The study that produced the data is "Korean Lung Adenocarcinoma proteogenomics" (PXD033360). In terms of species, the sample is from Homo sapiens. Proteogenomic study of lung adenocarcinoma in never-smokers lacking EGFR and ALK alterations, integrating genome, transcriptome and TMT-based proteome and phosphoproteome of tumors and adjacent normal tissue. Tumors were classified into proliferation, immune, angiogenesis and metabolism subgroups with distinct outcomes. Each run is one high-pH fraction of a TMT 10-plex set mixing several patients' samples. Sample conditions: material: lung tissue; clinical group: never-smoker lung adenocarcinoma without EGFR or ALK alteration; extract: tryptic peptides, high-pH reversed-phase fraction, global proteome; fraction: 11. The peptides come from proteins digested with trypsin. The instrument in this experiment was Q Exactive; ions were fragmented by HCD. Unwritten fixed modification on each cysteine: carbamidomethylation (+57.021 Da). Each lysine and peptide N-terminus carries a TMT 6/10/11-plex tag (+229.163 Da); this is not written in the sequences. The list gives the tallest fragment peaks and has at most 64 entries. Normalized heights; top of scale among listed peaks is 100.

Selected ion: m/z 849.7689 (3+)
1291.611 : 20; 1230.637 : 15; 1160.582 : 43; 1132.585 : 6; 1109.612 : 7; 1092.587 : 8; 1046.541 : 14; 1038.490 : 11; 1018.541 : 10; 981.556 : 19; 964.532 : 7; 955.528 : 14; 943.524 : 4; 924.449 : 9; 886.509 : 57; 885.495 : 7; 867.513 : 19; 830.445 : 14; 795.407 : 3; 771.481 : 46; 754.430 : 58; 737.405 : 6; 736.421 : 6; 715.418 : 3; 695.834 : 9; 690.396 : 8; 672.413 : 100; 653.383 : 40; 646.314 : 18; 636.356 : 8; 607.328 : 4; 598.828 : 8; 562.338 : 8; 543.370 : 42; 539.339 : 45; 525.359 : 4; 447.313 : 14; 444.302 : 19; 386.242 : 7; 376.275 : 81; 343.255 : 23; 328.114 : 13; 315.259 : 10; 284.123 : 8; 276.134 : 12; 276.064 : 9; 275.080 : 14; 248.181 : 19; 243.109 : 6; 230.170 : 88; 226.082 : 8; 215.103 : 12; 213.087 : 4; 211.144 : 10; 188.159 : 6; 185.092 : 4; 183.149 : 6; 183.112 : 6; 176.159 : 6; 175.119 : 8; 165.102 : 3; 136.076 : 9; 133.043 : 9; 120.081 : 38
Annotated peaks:
120.081,imm(F)
133.043,imm(C(cam))
136.076,imm(Y)
215.103,int(VD)
230.170,whole tag
243.109,int(QN)
275.080,int(CN)
276.064,int(DC)
276.134,int(FQ)
315.259,a1
343.255,b1
376.275,y1
444.302,b2
525.359,b3-H2O
539.339,y2
543.370,b3
636.356,y3-NH3
653.383,y3
672.413,b4
736.421,y4-H2O
737.405,y4-NH3
754.430,y4
771.481,b5
867.513,y5
886.509,b6
964.532,y6-NH3
981.556,y6
1018.541,a7
1046.541,b7
1092.587,y7-NH3
1109.612,y7
1132.585,a8
1160.582,b8
1291.611,b9
Hits:
- LTVEVDCNMFQNLTNYK (99%)
Theoretical neutral mass: 2546.2915 Da; Intensity explained: 78%; Source protein: Protein 4.2 (EPB42, P16452); Residues: 664-680